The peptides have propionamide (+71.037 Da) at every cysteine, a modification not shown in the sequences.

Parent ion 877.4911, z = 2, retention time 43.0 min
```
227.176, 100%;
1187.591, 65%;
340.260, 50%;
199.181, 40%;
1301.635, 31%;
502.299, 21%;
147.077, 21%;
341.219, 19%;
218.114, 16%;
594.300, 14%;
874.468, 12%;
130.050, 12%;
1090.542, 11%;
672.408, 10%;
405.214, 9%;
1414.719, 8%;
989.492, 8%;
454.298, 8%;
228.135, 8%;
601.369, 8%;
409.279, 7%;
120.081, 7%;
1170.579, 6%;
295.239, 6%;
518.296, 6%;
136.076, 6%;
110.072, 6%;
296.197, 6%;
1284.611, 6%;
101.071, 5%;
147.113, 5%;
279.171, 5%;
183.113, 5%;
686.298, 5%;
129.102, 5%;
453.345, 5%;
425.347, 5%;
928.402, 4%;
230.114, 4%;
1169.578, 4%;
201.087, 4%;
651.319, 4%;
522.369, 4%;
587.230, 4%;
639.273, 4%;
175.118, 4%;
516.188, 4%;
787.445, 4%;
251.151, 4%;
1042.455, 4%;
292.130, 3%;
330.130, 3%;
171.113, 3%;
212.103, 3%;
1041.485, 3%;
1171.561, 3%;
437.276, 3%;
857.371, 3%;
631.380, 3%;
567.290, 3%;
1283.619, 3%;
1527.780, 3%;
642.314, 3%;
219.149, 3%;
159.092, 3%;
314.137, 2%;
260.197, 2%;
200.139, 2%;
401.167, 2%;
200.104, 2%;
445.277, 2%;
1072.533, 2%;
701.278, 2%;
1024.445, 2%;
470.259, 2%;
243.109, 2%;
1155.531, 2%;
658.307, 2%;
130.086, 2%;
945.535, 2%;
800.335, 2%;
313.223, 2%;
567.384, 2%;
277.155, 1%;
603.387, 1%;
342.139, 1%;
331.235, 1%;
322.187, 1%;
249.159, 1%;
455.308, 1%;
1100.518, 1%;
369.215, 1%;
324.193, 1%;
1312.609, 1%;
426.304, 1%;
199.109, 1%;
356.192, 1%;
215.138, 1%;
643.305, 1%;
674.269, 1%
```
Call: LLLINPTDSDAVGNAIK (prob. 99%)
Mass error: +3.1 ppm
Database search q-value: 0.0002
Neutral mass: 1752.968 Da
Stretches of unproven order: S9-D10
Ions assigned:
227.176: b2+
1187.591: y12+
340.260: b3+
199.181: a2+
1301.635: y13+
502.299: y5+
341.219: int. LIN
594.300: y12++
874.468: y9+
1090.542: y11+
672.408: y7+
1414.719: y14+
989.492: y10+
228.135: int. IN
601.369: y6+
1170.579: y12-NH3+
1284.611: y13-NH3+
147.113: y1+
129.102: y1-H2O+
453.345: b4+
425.347: a4+
1169.578: y12-H2O+
651.319: y13++
587.230: int. PTDSDA
171.113: int. AV
212.103: int. NP
1283.619: y13-H2O+
642.314: y13-H2O++
314.137: int. PTD
260.197: y2+
200.139: int. IN-CO
401.167: int. PTDS
445.277: y4+
1072.533: y11-H2O+
243.109: int. GNA
130.086: y1-NH3+
313.223: y3-H2O+
567.384: b5+
331.235: y3+
199.109: int. PT
356.192: int. GNAI

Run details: The sample was digested using trypsin. Run on Q Exactive.